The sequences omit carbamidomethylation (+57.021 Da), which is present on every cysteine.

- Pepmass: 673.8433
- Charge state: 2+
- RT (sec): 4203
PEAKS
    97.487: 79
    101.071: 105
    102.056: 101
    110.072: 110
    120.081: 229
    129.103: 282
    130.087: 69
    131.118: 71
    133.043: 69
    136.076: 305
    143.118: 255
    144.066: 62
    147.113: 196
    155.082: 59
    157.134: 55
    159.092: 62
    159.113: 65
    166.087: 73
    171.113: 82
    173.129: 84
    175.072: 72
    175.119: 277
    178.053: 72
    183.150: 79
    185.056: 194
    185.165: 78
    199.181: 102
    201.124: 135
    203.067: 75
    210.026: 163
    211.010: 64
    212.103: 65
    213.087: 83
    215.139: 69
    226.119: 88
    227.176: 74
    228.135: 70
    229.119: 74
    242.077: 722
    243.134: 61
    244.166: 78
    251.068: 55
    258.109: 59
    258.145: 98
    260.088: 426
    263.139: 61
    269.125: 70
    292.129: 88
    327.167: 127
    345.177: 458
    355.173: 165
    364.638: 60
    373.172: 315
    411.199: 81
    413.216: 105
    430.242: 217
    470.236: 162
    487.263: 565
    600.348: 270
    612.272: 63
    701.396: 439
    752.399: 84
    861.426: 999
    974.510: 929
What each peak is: 133.04: imm(C(cam)), 143.12: int. GL-CO, 155.08: int. GP, 171.11: int. GL, 175.07: a2, 175.12: y1, 185.06: b2-H2O, 199.18: int. LI-CO, 203.07: b2, 215.14: int. TL, 226.12: int. GPA, 227.18: int. LI, 242.08: b3-H2O, 258.15: int. SGL, 260.09: b3, 345.18: a4, 373.17: b4, 413.22: y4-NH3, 430.24: y4, 470.24: y5-NH3, 487.26: y5, 600.35: y6, 701.40: y7, 861.43: y8, 974.51: y9
Suggested sequence: N[+0.9840]SGLICTLGPASR, confident
Formula: C55H95N17O20S | Matched intensity: 65%

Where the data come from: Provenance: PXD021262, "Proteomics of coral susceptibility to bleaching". Coral tissue and skeleton crushed, sonicated in 6 M urea, reduced (TCEP), alkylated (IAA), trypsin digested, C18 desalted with PRTC standard; 90 min 5–35% acetonitrile gradient on 40 cm C18 column, Q Exactive HF, DDA. Recorded for this sample: organism: Montipora capitata; material: coral tissue and skeletal matrix. Proteins were digested with trypsin. These are HCD spectra.